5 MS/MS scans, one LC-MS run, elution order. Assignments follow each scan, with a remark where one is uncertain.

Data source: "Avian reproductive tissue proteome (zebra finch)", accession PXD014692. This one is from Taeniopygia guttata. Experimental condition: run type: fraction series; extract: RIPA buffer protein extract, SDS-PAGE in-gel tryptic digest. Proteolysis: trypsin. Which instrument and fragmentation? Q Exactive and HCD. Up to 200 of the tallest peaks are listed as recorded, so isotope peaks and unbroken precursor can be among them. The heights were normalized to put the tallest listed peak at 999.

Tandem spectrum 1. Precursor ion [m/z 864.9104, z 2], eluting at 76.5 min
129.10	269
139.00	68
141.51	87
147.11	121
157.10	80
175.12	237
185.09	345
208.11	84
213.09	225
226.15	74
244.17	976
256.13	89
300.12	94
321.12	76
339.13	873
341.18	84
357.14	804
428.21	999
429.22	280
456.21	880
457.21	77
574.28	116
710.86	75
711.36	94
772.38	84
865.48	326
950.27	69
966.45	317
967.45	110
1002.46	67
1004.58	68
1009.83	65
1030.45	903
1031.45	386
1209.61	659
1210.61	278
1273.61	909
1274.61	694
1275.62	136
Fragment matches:
| m/z | ion |
|---|---|
| 147.11 | y1 +K |
| 244.17 | y2 +P |
| 574.28 | y6 |
| 1273.61 | y13 |
| 213.09 | b2 +DP |
| 300.12 | b3 +S |
| 357.14 | b4 +G |
| 456.21 | b5 +V |
| 129.10 | y1-H2O |
| 226.15 | y2-H2O |
| 341.18 | y3-H2O |
| 1209.61 | y13-CH4SO |
| 339.13 | b4-H2O |
| 185.09 | a2 |
| 428.21 | a5 |
| 157.10 | internal GV |
| 429.22 | a5 isotope |
| 457.21 | b5 isotope |
| 1210.61 | y13-CH4SO isotope |
| 1274.61 | y13 isotope |
| 1275.62 | y13 2nd isotope |
Interpretation: DPSGVPGGEM[Oxidation]VLGGTDPK 90%
Error: +1.5 ppm
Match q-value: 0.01
From protein: Cathepsin D (CTSD, A0A674HIU5)
Position in protein: 222-239
Neutral mass: 1727.806 Da

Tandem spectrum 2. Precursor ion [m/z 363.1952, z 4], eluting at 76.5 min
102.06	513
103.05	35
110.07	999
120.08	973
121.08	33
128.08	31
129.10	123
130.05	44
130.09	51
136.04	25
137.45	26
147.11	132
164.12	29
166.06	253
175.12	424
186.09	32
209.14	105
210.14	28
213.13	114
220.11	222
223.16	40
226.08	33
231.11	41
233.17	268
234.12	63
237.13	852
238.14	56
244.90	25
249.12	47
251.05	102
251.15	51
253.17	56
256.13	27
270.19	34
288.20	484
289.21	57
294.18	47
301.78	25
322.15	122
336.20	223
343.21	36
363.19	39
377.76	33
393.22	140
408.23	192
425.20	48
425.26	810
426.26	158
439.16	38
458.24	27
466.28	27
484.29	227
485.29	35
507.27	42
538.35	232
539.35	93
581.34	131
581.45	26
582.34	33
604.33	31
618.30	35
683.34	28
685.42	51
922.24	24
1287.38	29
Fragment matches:
| m/z | ion |
|---|---|
| 175.12 | y1 +R |
| 288.20 | y2 +L |
| 425.26 | y3 +H |
| 213.13 | y3++ |
| 538.35 | y4 +L |
| 685.42 | y5 +F |
| 343.21 | y5++ |
| 237.13 | b2 +VH |
| 336.20 | b3 +V |
| 393.22 | b4 +G |
| 507.27 | b5 +N |
| 270.19 | y2-H2O |
| 618.30 | b6-H2O |
| 209.14 | a2 |
| 223.16 | internal LH-CO |
| 251.15 | internal LH |
| 102.06 | immonium E |
| 110.07 | immonium H |
| 120.08 | immonium F |
| 121.08 | immonium F isotope |
| 238.14 | b2 isotope |
| 289.21 | y2 isotope |
| 426.26 | y3 isotope |
| 539.35 | y4 isotope |
Interpretation: VHVGNEEFLHLR 99%
Error: -0.5 ppm
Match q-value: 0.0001
Neutral mass: 1448.752 Da

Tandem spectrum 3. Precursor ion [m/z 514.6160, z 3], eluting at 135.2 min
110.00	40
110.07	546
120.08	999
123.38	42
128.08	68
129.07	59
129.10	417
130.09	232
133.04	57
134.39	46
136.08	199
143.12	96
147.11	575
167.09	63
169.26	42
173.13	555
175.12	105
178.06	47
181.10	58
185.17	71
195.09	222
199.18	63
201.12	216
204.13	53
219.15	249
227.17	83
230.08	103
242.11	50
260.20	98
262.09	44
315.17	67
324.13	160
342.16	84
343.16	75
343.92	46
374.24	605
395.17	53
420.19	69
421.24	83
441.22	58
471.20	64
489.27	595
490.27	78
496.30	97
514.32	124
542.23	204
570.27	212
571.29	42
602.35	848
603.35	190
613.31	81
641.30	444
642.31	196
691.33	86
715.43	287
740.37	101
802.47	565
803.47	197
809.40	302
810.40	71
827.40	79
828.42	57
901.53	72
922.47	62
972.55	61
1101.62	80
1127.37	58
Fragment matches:
| m/z | ion |
|---|---|
| 147.11 | y1 +K |
| 260.20 | y2 +L |
| 374.24 | y4 +GG |
| 489.27 | y5 +D |
| 602.35 | y6 +L |
| 715.43 | y7 +L |
| 802.47 | y8 +S |
| 901.53 | y9 +V |
| 1101.62 | y11 +EA |
| 441.22 | b4 |
| 570.27 | b5 +E |
| 641.30 | b6 +A |
| 740.37 | b7 +V |
| 827.40 | b8 +S |
| 613.31 | b12++ |
| 129.10 | y1-H2O |
| 130.09 | y1-NH3 |
| 809.40 | b8-H2O |
| 922.47 | b9-H2O |
| 219.15 | a2 |
| 167.09 | internal GH-CO |
| 173.13 | internal SL-CO |
| 195.09 | internal GH |
| 199.18 | internal LL-CO |
| 201.12 | internal SL |
| 227.17 | internal LL |
| 230.08 | internal DGG |
| 324.13 | internal GHE |
| 342.16 | internal FGH |
| 343.16 | internal LDGG |
| 395.17 | internal GHEA |
| 471.20 | internal FGHE |
| 110.07 | immonium H |
| 120.08 | immonium F |
| 490.27 | y5 isotope |
| 603.35 | y6 isotope |
| 642.31 | b6 isotope |
| 803.47 | y8 isotope |
| 810.40 | b8-H2O isotope |
Interpretation: VFGHEAVSLLDGGLK 99%
Error: +0.8 ppm
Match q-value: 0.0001
From protein: Potassium channel tetramerization domain containing 17 (MPST, A0A674GBG0)
Position in protein: 119-133
Neutral mass: 1540.826 Da

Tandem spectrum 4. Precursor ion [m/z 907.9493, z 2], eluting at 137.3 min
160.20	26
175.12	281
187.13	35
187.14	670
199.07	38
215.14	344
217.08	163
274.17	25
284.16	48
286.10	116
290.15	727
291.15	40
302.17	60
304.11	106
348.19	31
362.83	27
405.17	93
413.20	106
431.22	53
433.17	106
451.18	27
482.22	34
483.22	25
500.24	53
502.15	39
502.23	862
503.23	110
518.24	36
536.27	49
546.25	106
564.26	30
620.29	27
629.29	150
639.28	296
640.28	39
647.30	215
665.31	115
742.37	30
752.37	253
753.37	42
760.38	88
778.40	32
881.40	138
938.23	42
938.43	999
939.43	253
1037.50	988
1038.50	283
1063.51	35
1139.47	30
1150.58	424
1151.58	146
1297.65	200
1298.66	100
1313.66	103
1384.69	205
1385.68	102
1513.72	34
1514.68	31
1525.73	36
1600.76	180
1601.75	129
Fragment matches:
| m/z | ion |
|---|---|
| 175.12 | y1 +R |
| 290.15 | y2 +D |
| 405.17 | y3 +D |
| 502.23 | y4 +P |
| 639.28 | y5 +H |
| 752.37 | y6 +L |
| 881.40 | y7 +E |
| 938.43 | y8 +G |
| 1037.50 | y9 +V |
| 1150.58 | y10 +I |
| 1297.65 | y11 +F |
| 1384.69 | y12 +S |
| 1513.72 | y13 +E |
| 1600.76 | y14 +S |
| 215.14 | b2 +TL |
| 302.17 | b3 +S |
| 518.24 | b5 +ES |
| 665.31 | b6 +F |
| 778.40 | b7 +I |
| 1313.66 | b12 |
| 1525.73 | b14 +PD |
| 284.16 | b3-H2O |
| 413.20 | b4-H2O |
| 500.24 | b5-H2O |
| 647.30 | b6-H2O |
| 760.38 | b7-H2O |
| 187.14 | a2 |
| 199.07 | internal SE-H2O |
| 217.08 | internal SE |
| 286.10 | internal SES-H2O |
| 304.11 | internal SES |
| 348.19 | internal SFI |
| 451.18 | internal SESF |
| 291.15 | y2 isotope |
| 503.23 | y4 isotope |
| 640.28 | y5 isotope |
| 753.37 | y6 isotope |
| 939.43 | y8 isotope |
| 1038.50 | y9 isotope |
| 1151.58 | y10 isotope |
| 1298.66 | y11 isotope |
Interpretation: TLSESFIVGELHPDDR 99%
Error: -0.3 ppm
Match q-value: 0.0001
From protein: Cytochrome b5 (LOC100228221, A0A674HQI9)
Position in protein: 79-94
Neutral mass: 1813.884 Da

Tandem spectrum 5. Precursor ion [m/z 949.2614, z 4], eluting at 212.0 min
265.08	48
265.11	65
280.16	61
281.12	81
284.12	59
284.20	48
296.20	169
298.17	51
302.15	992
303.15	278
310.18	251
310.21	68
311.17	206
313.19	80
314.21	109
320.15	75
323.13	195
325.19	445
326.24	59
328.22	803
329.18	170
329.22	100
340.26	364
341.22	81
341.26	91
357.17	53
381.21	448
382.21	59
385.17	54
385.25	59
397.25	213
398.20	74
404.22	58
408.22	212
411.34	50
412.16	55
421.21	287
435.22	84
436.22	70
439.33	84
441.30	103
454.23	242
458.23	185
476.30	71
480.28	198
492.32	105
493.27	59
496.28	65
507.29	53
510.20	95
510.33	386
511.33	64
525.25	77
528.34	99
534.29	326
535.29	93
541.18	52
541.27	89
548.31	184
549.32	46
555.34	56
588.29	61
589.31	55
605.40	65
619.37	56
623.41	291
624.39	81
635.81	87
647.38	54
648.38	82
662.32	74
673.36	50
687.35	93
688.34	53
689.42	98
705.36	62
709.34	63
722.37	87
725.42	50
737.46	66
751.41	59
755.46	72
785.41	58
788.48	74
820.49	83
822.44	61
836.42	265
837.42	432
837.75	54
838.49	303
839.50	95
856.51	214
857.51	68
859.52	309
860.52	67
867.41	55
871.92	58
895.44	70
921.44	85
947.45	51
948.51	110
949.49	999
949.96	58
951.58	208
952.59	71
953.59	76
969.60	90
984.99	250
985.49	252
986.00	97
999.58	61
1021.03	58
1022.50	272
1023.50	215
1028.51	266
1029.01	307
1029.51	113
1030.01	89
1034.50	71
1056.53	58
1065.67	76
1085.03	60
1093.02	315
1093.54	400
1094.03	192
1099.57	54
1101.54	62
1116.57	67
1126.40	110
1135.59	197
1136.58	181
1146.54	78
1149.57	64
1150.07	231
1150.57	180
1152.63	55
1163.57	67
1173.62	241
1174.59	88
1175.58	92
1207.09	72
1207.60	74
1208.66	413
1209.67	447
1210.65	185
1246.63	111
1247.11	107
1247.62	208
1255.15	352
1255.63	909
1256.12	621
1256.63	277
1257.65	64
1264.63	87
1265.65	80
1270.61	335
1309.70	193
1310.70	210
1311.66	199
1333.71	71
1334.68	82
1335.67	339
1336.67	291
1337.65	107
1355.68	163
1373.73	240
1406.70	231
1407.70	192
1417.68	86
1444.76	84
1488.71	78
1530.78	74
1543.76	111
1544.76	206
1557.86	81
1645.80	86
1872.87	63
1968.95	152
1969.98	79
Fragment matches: nothing assigned
Interpretation: no peptide assigned
Neutral mass: 3793.016 Da